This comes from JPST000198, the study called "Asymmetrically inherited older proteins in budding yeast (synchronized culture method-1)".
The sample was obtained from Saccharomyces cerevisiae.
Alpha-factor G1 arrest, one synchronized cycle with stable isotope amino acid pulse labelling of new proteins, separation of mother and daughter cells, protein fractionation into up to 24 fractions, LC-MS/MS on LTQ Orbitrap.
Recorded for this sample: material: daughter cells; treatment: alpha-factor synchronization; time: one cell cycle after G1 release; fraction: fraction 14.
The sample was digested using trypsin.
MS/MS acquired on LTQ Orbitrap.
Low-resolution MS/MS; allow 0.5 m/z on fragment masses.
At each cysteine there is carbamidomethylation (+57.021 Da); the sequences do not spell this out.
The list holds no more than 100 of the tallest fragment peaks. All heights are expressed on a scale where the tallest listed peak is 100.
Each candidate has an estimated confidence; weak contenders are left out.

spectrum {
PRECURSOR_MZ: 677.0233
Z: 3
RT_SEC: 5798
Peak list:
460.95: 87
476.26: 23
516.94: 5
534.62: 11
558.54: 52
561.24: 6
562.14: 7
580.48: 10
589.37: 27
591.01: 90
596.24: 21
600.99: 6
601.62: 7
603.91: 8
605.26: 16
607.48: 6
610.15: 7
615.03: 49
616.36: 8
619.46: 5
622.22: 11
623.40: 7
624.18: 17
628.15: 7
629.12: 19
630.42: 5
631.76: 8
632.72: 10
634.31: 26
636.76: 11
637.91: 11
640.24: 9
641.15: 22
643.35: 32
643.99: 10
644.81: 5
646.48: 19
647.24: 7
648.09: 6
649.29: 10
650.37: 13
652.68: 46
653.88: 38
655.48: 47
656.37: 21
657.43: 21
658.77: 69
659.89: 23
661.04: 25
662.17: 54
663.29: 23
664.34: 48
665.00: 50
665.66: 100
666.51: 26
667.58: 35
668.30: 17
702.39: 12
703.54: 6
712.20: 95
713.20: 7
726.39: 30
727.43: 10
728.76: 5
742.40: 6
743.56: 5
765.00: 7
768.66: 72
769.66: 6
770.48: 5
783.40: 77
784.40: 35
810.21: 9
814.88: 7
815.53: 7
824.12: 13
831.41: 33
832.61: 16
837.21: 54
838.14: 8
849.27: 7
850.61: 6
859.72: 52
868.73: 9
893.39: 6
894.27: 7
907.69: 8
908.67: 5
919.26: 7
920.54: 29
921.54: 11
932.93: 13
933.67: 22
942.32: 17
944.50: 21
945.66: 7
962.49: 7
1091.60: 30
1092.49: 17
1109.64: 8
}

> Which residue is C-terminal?
K, lysine.

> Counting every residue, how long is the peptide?
A total of 17 residues.

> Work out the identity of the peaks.
y6 at 726.39, y7 +G at 783.40, y8 +H at 920.54, y8++ at 460.95, y9++ +F at 534.62, y10++ +L at 591.01, y11++ +E at 655.48, y12++ +L at 712.20, y13++ +I at 768.66, y14++ +H at 837.21, y14+++ at 558.54, b5 at 607.48, b8 +LEL at 962.49, b9 +F at 1109.64, b10++ +H at 624.18, b11++ +G at 652.68, b15++ at 868.73, b4-H2O at 476.26, b5-H2O at 589.37, b6-H2O at 702.39, b14-H2O++ at 824.12, b6-H2O isotope at 703.54, y6 isotope at 727.43, y7 isotope at 784.40, y8 isotope at 921.54

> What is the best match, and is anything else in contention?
{"ENLHILELFHGPTYAFK": "99%"}